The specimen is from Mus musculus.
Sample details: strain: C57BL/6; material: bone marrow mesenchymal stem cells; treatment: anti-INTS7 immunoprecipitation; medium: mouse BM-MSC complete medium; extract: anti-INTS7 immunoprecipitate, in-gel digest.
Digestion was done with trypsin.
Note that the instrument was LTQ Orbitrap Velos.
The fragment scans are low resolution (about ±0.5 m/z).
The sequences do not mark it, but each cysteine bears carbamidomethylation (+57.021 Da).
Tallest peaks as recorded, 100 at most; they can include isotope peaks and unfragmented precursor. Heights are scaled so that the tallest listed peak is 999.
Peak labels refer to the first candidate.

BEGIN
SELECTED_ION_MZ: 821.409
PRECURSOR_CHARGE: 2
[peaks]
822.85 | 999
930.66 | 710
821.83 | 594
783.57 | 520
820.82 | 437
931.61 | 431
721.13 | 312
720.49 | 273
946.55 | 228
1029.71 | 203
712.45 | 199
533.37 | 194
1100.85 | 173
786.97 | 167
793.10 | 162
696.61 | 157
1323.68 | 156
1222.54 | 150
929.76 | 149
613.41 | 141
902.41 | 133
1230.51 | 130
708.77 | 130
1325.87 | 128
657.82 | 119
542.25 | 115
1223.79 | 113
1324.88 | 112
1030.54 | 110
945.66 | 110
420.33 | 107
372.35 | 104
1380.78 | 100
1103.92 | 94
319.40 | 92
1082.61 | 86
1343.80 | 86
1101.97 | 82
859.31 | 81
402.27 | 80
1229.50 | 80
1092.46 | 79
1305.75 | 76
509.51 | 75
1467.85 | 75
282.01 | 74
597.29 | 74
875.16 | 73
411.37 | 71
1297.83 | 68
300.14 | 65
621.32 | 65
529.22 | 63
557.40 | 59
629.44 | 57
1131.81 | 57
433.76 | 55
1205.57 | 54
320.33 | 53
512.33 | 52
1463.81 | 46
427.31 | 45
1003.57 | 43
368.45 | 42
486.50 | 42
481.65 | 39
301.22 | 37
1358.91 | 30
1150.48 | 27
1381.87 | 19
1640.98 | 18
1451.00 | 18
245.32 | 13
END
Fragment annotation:
mz,ion
319.40,y_3
420.33,y_4
533.37,y_5
696.61,y_6
783.57,y_7
930.66,y_8
1029.71,y_9
1100.85,y_10
720.49,y_13++
300.14,b_3
542.25,b_5
613.41,b_6
712.45,b_7
946.55,b_9
1222.54,b_11
1323.68,b_12
1380.78,b_13
1467.85,b_14
245.32,y_2-NH3
402.27,y_4-H2O
1082.61,y_10-H2O
1325.87,y_12-NH3
1305.75,b_12-H2O
931.61,y_8 M+1
1030.54,y_9 M+1
1101.97,y_10 M+1
1381.87,b_13 M+1
Top candidate: DSPVE[+14.0157]AVFSYLTGSR
Est. probability: 0.75